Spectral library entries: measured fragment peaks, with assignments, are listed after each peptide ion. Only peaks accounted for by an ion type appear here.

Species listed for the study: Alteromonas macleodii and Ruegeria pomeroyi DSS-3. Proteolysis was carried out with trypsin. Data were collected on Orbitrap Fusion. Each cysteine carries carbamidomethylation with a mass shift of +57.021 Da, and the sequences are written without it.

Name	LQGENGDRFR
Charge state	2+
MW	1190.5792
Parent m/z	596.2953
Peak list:
158.092   132 "y1-NH3"
175.119   999 "y1"
225.123   170 "b2-NH3"
242.149   651 "b2"
299.170   91 "b3"
322.186   676 "y2"
382.693   371 "y6++"
461.262   125 "y3-NH3"
475.723   152 "y8++"
478.289   631 "y3"
530.753   117 "y9-H2O++"
531.240   380 "y9-NH3++"
539.752   326 "y9++"
587.785   452 "parent-NH3++"
633.306   161 "y5-NH3"
747.352   154 "y6-NH3"
870.399   139 "b8"
932.431   143 "y8-H2O"
933.421   896 "y8-NH3"
950.453   134 "y8"
1061.474   149 "y9-NH3"
Conf.: very strong, 99%

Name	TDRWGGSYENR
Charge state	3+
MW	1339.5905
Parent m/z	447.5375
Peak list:
158.092   223 "y1-NH3"
159.092   186 "immonium W"
175.119   999 "y1"
272.135   256 "y2-NH3"
289.161   699 "y2"
373.181   217 "b3"
400.194   215 "y3-H2O"
418.204   838 "y3"
562.764   203 "y9++"
581.267   441 "y4"
611.268   94 "y10-H2O++"
611.773   112 "y10-H2O++ iso1"
620.278   317 "y10++"
645.309   85 "a6"
673.305   187 "b6"
725.322   120 "y6"
732.341   175 "a7"
742.323   168 "b7-H2O"
760.338   186 "b7"
782.339   107 "y7"
Conf.: very strong, 99%

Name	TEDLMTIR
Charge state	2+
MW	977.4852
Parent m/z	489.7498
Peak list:
158.092   94 "y1-NH3"
175.119   739 "y1"
203.102   820 "a2"
213.087   54 "b2-H2O"
231.097   348 "b2"
271.176   88 "y2-NH3"
288.202   117 "y2"
328.113   59 "b3-H2O"
346.124   275 "b3"
372.224   70 "y3-NH3"
389.250   234 "y3"
520.291   383 "y4"
633.374   398 "y5"
748.400   999 "y6"
877.443   132 "y7"
Conf.: very strong, 99%

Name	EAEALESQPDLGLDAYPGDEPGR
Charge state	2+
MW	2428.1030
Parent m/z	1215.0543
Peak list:
155.082   35 "int(PG)"
157.134   18 "int(AL-CO)"
175.119   64 "y1"
183.077   45 "b2-H2O"
185.128   56 "int(AL)"
201.087   181 "b2"
243.134   70 "int(LE)"
272.124   75 "int(AEA)"
296.162   32 "int(EAL-H2O)"
312.120   148 "b3-H2O"
312.166   41 "y3-NH3"
314.170   73 "int(EAL)"
327.129   64 "int(ESQ-H2O)"
329.193   372 "y3"
330.130   105 "b3"
345.140   29 "int(ESQ)"
383.155   218 "b4-H2O"
385.208   42 "int(AEAL)"
399.152   45 "int(PGDE)"
401.165   151 "b4"
440.224   50 "y4-H2O"
443.215   52 "int(EALE)"
458.235   322 "y4"
486.257   73 "a5"
496.236   72 "b5-H2O"
514.250   145 "b5"
611.305   55 "int(PDLGLD)"
625.282   54 "b6-H2O"
630.286   41 "y6"
643.293   111 "b6"
710.303   58 "y7-NH3"
712.319   44 "b7-H2O"
727.336   833 "y7"
730.329   54 "b7"
840.380   44 "b8-H2O"
858.392   49 "b8"
890.397   123 "y8"
961.435   271 "y9"
1076.464   141 "y10"
1189.550   58 "y11"
1246.569   238 "y12"
1359.648   194 "y13"
1474.686   49 "y14"
1554.722   29 "y15-NH3"
1571.734   999 "y15"
1699.810   43 "y16"
1786.827   160 "y17"
1897.856   36 "y18-H2O"
1915.885   67 "y18"
2028.931   31 "y19"
Conf.: very strong, 99%

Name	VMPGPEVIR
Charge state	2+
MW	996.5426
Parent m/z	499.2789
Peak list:
155.082   204 "int(PG)"
158.090   26 "y1-NH3"
175.119   225 "y1"
185.165   33 "int(VI-CO)"
199.107   41 "int(PE-CO)"
203.121   518 "a2"
213.160   24 "int(VI)"
227.102   69 "int(PE)"
231.116   90 "b2"
284.124   43 "int(GPE)"
288.203   46 "y2"
298.179   21 "y5-H2O++"
307.187   374 "y5++"
326.170   43 "int(PEV)"
335.697   33 "y6++"
381.177   65 "int(PGPE)"
383.190   20 "int(GPEV)"
384.224   653 "y7++"
387.271   149 "y3"
480.244   55 "int(PGPEV)"
516.315   100 "y4"
593.329   21 "int(PGPEVI)"
613.366   541 "y5"
653.361   27 "y6-NH3"
670.387   693 "y6"
750.415   54 "y7-NH3"
767.440   999 "y7"
Conf.: very strong, 99%